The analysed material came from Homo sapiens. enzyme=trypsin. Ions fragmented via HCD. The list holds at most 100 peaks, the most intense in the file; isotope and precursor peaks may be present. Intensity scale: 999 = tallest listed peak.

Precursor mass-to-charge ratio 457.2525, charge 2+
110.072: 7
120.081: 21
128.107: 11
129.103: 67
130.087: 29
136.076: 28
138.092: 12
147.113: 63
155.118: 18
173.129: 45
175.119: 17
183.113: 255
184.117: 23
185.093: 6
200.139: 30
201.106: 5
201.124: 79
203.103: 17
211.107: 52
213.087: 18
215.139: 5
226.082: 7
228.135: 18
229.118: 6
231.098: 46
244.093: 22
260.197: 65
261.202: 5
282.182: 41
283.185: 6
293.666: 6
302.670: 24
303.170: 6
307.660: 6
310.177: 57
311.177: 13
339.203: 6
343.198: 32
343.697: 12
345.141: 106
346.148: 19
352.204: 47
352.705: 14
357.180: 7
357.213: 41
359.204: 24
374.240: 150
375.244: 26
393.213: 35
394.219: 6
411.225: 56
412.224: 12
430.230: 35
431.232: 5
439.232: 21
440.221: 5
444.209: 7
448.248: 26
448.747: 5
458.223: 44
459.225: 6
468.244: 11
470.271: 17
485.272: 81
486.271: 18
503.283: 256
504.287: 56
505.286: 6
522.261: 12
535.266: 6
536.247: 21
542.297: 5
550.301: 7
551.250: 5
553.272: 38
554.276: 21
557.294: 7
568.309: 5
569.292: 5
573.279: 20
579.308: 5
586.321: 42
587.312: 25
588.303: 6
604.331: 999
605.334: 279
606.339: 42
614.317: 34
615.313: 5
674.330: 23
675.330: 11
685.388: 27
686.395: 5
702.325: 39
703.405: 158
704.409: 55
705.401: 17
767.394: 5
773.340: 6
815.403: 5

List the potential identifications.
- [Gln->pyro-Glu]-QVVTENLK	0.99

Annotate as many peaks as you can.
129.10 y(1)-H2O
130.09 y(1)-NH3
147.11 y(1)
173.13 internal-VT-CO
183.11 a(2)
184.12 a(2) isotope
200.14 internal-NL-CO
201.12 internal-VT
203.10 internal-TE-CO
211.11 b(2)
213.09 internal-TE-H2O
226.08 internal-EN-H2O
228.14 internal-NL
231.10 internal-TE
244.09 internal-EN
260.20 y(2)
261.20 y(2) isotope
282.18 a(3)
283.19 a(3) isotope
293.67 y(5)-H2O++
302.67 y(5)++
303.17 y(5)++ isotope
310.18 b(3)
311.18 b(3) isotope
343.20 y(6)-H2O++
343.70 y(6)-H2O++ isotope
345.14 internal-TEN
346.15 internal-TEN isotope
352.20 y(6)++
352.71 y(6)++ isotope
357.18 internal-ENL
357.21 y(3)-NH3
374.24 y(3)
375.24 y(3) isotope
393.21 b(4)-H2O
394.22 b(4)-H2O isotope
411.23 b(4)
412.22 b(4) isotope
444.21 internal-VTEN
448.25 precursor-H2O++
448.75 precursor-H2O++ isotope
458.22 internal-TENL
459.23 internal-TENL isotope
485.27 y(4)-H2O
503.28 y(4)
504.29 y(4) isotope
505.29 y(4) 2nd isotope
522.26 b(5)-H2O
586.32 y(5)-H2O
604.33 y(5)
605.33 y(5) isotope
606.34 y(5) 2nd isotope
685.39 y(6)-H2O
686.40 y(6)-H2O isotope
703.41 y(6)
704.41 y(6) isotope
767.39 b(7)

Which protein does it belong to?
Protein Wnt-10b (WNT10B, O00744), residues 237 to 244.

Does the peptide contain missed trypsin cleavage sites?
No missed cleavages.